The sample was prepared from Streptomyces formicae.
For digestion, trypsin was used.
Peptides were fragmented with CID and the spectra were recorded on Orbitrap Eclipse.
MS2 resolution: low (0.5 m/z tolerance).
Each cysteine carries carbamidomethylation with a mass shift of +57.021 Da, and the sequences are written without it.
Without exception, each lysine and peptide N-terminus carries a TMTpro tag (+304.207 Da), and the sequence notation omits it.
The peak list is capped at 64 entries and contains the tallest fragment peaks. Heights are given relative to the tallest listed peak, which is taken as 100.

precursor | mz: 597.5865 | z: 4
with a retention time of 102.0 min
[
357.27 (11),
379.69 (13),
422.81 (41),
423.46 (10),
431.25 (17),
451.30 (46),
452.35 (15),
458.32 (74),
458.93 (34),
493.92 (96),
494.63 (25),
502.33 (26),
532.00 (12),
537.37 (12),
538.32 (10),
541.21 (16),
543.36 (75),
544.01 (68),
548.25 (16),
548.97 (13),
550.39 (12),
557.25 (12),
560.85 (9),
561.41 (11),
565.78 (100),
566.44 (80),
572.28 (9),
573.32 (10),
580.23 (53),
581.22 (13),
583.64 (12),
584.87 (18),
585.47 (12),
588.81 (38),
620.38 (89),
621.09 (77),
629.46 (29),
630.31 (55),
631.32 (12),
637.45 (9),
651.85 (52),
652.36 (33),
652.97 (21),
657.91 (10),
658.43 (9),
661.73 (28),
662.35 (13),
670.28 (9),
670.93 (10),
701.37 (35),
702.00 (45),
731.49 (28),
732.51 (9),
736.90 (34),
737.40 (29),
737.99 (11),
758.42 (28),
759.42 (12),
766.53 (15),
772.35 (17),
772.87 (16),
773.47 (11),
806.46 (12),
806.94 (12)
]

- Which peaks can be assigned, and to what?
  y3 (431.25), y4 (502.33), y10 2+ (537.37), y11 2+ (565.78), y5 (573.32), b10 2+ (629.46), y6 (630.31), y6 M+1 (631.32), y13 2+ (651.85), b11 2+ (657.91), y14 2+ (701.37), b4 (731.49), b4 M+1 (732.51), y15 2+ (736.90), y7 (758.42), y7 M+1 (759.42), y16 2+ (772.35)

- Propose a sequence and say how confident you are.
  LLAELAAVTAGESVQGAAQQR
Certainty: confident, 99%
Lower-ranked matches: none

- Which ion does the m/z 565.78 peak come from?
  mz=565.78; ion=y11 2+; description=the last 11 residues (GESVQGAAQQR), charge 2+

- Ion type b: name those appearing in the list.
  b4, b10 and b11.